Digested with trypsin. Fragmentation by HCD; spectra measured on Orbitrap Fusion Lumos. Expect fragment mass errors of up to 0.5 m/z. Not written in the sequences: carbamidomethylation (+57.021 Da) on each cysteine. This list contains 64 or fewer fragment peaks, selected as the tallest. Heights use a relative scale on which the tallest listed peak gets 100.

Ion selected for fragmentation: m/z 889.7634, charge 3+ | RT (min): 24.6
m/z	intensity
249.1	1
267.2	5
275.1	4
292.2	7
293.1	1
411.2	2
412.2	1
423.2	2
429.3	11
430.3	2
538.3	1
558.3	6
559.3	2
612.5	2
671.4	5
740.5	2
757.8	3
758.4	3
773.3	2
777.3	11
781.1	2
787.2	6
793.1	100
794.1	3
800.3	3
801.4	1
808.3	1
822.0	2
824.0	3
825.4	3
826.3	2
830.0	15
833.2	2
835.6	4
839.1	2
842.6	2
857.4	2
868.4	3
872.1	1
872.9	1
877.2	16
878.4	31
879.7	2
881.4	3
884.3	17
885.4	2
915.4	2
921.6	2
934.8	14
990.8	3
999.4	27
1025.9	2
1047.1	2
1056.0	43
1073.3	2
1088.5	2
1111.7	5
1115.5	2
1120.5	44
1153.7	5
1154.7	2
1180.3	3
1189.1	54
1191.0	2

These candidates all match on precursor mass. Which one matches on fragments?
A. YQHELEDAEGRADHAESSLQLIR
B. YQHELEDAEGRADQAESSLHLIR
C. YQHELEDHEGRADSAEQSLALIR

B.

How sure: very strong
Peaks accounted for: 275.1 = b2-NH3, 292.2 = b2, 411.2 = b3-H2O, 429.3 = b3, 430.3 = b3 M+1, 558.3 = b4, 559.3 = b4 M+1, 671.4 = b5, 757.8 = b13++, 777.3 = y14++, 793.1 = y21+++, 800.3 = b6, 801.4 = b6 M+1, 822.0 = b14++, 825.4 = y7, 826.3 = y7 M+1, 877.2 = y16++, 934.8 = y17++, 999.4 = y18++, 1056.0 = y19++, 1120.5 = y20++, 1153.7 = y10, 1154.7 = y10 M+1